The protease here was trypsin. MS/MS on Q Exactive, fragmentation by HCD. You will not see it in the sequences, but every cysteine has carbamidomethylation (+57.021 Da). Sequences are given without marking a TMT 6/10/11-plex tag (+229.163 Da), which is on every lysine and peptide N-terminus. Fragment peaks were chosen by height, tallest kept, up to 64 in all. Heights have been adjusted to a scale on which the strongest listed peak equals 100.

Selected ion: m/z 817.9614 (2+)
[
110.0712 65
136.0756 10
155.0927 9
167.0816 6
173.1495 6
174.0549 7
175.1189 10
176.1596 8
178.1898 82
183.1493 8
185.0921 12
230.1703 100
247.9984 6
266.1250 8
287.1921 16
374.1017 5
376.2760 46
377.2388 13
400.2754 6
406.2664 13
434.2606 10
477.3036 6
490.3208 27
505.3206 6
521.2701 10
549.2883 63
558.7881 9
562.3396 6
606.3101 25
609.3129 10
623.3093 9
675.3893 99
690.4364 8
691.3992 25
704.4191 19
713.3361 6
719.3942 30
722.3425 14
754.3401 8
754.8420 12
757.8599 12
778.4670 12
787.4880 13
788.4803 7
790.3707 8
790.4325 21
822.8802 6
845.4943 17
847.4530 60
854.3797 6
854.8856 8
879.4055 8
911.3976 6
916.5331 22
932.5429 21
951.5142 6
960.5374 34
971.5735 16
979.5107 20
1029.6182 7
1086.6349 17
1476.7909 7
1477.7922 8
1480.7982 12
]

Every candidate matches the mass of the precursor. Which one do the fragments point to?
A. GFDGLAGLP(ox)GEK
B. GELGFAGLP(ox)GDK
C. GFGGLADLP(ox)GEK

Answer: A (GFDGLAGLP(ox)GEK). Matches (b and y ions) = 17 for A, 2 for B and 9 for C.

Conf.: highly likely
Annotation: cleaved tag = 230.1703, y4 = 675.3893, b3 = 549.2883, b7 = 847.4530, y1 = 376.2760, b8 = 960.5374, b5 = 719.3942, a5 = 691.3992, b4 = 606.3101, y7 = 916.5331, a8 = 932.5429, b6 = 790.4325, y9 = 1086.6349, y6 = 845.4943, b1 = 287.1921, a2 = 406.2664, b2 = 434.2606, y8 = 1029.6182, y5 = 788.4803, y2 = 505.3206, y3 = 562.3396